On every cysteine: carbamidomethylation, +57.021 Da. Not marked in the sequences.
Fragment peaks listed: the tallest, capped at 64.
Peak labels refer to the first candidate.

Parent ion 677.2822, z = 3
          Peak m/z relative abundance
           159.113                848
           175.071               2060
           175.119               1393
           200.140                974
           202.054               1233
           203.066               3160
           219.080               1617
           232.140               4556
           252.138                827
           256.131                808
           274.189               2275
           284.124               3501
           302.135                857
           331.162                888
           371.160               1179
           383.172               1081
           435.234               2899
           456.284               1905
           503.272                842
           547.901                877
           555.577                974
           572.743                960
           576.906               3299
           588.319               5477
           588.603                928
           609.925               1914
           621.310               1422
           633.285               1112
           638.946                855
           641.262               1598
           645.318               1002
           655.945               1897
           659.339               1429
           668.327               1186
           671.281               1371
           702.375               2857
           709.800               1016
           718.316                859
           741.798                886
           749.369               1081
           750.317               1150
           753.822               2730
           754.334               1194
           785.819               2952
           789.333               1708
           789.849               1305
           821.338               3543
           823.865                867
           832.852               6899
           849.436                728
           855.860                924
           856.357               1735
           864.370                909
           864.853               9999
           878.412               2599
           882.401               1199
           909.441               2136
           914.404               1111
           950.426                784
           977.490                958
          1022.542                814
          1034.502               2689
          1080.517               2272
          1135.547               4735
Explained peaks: a2 175.071; y1 175.119; b2 203.066; y2 232.140; y4^2 252.138; b3-18 284.124; b3 302.135; b4-18 371.160; y6^2 383.172; y4 503.272; y9^2 572.743; y14^3 576.906; y15^3 609.925; y10^2 641.262; prec-64^3 655.945; prec-18^3 671.281; y11-17^2 741.798; y12-64^2 753.822; y12^2 785.819; y13^2 821.338; y14-64^2 832.852; y14-18^2 855.860; y14-17^2 856.357; y14^2 864.853; y15^2 914.404
Peptide call: DSVSAAW[+31.9898]HTYDM[+15.9949]DRDGR [highly likely, 85%]; or none of these [less likely, 15%]
Chemical formula: C82H120N26O33S
Precursor error: +0.8 ppm
Explained intensity: 50%
Observed mass: 2028.825 Da

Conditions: Derived from Cricetulus griseus. The sample: strain: CHO-K1 (monoclonal antibody producing); material: cells; medium: SFM-II; treatment: 37 °C (no shift). The sample was digested using trypsin. These are HCD spectra acquired on Orbitrap Eclipse.